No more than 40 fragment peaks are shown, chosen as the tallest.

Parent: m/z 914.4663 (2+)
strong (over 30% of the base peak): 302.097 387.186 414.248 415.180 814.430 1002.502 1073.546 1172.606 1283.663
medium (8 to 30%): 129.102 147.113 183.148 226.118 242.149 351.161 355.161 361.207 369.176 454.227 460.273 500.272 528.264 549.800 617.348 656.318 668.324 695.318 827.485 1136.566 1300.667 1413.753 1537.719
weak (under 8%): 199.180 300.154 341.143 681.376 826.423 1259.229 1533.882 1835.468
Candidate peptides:
#1 N[Deamidated]GEIIQVASTPQEVVDK - 98%
Mods: deamidation on N1
Calculated mass: 1826.9262 Da
Mass error: -4.4 ppm
Intensity explained: 78%
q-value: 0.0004
Protein match: LOG family protein YJL055W (YJL055W, P47044)
Position in protein: 202-218
Organism: Saccharomyces cerevisiae
Measured neutral mass: 1826.918 Da
Ions assigned: 129.102 [y1-H2O], 147.113 [y1], 226.118 [internal-PQ], 242.149 [internal-IQ], 300.154 [internal-GEI], 302.097 [b3], 355.161 [internal-PQE], 361.207 [y3], 387.186 [a4], 415.180 [b4], 454.227 [internal-PQEV], 460.273 [y4], 500.272 [a5], 528.264 [b5], 656.318 [b6], 668.324 [internal-PQEVVD], 814.430 [y7], 826.423 [b8], 1002.502 [y9], 1073.546 [y10], 1172.606 [y11], 1283.663 [y12-NH3], 1300.667 [y12], 1413.753 [y13]

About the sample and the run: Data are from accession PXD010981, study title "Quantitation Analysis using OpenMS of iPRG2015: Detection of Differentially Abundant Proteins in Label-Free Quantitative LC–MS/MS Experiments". Organism: Saccharomyces cerevisiae. Experimental condition: strain: S288c (ATCC 204508); material: tryptic digest of whole cells with spiked-in protein digests; spike-in mixture: sample 1. Proteins were proteolysed with trypsin. Instrument: Q Exactive, HCD.